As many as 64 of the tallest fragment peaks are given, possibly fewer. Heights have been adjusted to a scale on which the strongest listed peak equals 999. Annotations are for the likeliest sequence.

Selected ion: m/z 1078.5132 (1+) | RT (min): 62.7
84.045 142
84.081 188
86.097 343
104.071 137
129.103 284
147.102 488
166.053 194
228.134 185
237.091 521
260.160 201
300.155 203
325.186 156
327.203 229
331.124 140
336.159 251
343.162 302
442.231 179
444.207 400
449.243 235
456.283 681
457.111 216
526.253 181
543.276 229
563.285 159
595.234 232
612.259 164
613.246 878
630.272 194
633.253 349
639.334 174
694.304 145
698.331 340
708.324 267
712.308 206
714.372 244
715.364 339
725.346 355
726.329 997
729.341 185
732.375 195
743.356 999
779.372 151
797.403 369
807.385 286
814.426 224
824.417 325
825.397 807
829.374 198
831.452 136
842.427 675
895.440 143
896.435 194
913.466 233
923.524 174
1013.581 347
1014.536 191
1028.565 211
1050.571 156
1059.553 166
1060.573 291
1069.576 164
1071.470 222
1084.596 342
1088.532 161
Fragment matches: {"b_7": 743.356, "b_7-NH3": 726.329, "b_6-NH3": 613.246, "b_8-NH3": 825.397, "b_8": 842.427, "y_2": 237.091, "internal-LTDN": 444.207, "b_7-H2O": 725.346, "Imm-L/I": 86.097, "a_7": 715.364, "b_8-H2O": 824.417, "internal-DNL": 343.162, "y_3": 336.159, "y_4": 449.243, "b_9": 913.466, "internal-NLV": 327.203, "a_8": 814.426, "b_3": 300.155, "b_6": 630.272, "b_9-NH3": 896.435, "y_1": 166.053, "internal-NL": 228.134, "internal-DNLV": 442.231, "b_6-H2O": 612.259, "y_5": 563.285, "Imm-E-H2O": 84.045, "internal-TDN": 331.124}
Proposed peptide: GELTDNLVAM[Oxidation] (99%)
Molecular formula: C44H75N11O18S
Precursor error: +4.4 ppm
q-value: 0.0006
Source protein: Gem-associated protein 5 (GEMIN5, Q8TEQ6)
Organism: Homo sapiens
Neutral mass: 1077.506 Da
Residues the ladder does not order: G1-L3, T4-D5

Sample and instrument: Organism: Homo sapiens. Recorded for this sample: strain: HMy2.C1R transfected with HLA-B*40:02; material: B lymphoblastoid cells; extract: HLA class I-bound peptides (W6/32 immunoaffinity, acid elution). Prep note: protease digestion skipped. MS instrument: Q Exactive | fragmentation: HCD.